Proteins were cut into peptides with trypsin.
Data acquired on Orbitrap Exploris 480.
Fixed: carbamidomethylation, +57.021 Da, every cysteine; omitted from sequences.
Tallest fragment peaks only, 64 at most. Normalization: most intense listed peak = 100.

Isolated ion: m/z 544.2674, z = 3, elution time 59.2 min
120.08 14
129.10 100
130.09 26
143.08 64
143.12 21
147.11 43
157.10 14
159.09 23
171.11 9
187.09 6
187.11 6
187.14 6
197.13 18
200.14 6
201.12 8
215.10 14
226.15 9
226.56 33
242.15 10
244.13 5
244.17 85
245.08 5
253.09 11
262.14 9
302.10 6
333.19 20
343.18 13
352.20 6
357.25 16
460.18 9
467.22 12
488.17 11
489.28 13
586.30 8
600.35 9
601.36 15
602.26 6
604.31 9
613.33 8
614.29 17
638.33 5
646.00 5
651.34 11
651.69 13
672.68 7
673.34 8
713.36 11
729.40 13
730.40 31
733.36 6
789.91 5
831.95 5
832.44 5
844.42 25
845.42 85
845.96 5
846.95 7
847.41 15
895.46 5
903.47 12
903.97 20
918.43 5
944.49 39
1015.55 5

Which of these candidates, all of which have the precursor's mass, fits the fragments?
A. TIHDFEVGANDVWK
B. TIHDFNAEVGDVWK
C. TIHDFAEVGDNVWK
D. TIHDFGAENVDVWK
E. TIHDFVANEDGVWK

Best fit: E

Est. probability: 0.99
Fragment assignments: {"y1-H2O": 129.10, "y1": 147.11, "y1-NH3": 130.09, "immonium W": 159.09, "y2": 333.19, "b2-H2O": 197.13, "b5": 614.29, "immonium F": 120.08, "y4": 489.28, "b4": 467.22, "b6": 713.36, "y5": 604.31, "y5-H2O": 586.30, "internal EDG": 302.10, "y6": 733.36, "a2": 187.14, "b3": 352.20, "y8": 918.43}